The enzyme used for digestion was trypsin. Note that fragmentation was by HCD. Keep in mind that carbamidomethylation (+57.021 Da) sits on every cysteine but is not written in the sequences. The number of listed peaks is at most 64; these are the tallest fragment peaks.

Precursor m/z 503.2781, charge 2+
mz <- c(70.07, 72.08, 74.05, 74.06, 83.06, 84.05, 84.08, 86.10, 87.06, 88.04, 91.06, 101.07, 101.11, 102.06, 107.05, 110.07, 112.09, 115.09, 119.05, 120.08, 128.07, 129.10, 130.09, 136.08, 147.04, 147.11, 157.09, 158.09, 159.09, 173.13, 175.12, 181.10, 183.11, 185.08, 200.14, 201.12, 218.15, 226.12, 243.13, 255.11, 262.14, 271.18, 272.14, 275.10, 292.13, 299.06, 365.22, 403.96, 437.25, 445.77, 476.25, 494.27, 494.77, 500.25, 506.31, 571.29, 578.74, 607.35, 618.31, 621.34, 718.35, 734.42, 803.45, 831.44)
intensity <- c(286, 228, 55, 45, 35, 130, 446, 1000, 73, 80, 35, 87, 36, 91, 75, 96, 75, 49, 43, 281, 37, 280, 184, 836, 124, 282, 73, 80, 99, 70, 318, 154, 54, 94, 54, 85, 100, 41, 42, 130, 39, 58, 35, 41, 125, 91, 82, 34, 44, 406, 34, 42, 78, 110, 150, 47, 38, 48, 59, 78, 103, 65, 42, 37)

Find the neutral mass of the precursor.
Evaluating 2 × (m/z − 1.00728) gives 1004.542 Da.

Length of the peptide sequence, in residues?
Number of residues: 8.

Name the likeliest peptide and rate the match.
DRIDAFLR
Conf.: 0.99

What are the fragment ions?
imm. L/I: 86.10
a1: 88.04
imm. R-NH3: 112.09
imm. F: 120.08
y1-NH3: 158.09
y1: 175.12
b2-NH3: 255.11
y2-NH3: 271.18
b2: 272.14
y7-NH3²⁺: 437.25
y7²⁺: 445.77
precursor-H2O²⁺: 494.27
precursor-NH3²⁺: 494.77
b4: 500.25
y4: 506.31
b5: 571.29
y5: 621.34
b6: 718.35
y6: 734.42
a7: 803.45
b7: 831.44

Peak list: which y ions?
y1, y4, y5, y6 and y7.

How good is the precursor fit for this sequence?
Compared with the calculated m/z (503.2774), the error amounts to +1.3 ppm.

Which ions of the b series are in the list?
b2, b4, b5, b6 and b7.